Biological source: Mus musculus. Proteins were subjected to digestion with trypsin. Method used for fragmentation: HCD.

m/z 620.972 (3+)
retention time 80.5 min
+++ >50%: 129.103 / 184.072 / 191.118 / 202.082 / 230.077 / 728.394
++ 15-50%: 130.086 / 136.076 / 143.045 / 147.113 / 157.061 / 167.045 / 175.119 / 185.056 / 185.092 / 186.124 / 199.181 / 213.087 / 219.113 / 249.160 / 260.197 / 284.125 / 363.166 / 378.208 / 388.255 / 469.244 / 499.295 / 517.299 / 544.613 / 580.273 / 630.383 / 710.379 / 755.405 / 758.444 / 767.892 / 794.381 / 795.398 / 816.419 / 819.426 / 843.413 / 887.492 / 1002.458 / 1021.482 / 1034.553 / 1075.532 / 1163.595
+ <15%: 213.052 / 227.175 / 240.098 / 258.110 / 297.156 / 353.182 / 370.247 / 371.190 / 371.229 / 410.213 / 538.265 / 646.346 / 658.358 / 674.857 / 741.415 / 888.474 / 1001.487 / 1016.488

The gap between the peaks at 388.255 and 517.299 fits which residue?
The spacing comes out at 129.044. That corresponds to glutamate (E), residue mass 129.043.

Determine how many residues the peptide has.
16 amino acid residues.

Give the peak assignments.
147.113	y1
260.197	y2
388.255	y3
517.299	y4
630.383	y5
758.444	y6
887.492	y7
1034.553	y8
1163.595	y9
646.346	y10^2
674.857	y11^2
710.379	y12^2
767.892	y13^2
816.419	y14^2
544.613	y14^3
230.077	b2
129.103	y1-H2O
130.086	y1-NH3
370.247	y3-H2O
371.229	y3-NH3
741.415	y6-NH3
213.052	b2-NH3
202.082	a2
284.125	internal PDA
353.182	internal EQI-H2O
371.190	internal EQI
469.244	internal PDAGK

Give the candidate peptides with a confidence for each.
NDPDAGKEFEQIEQLK
Reliability: 99%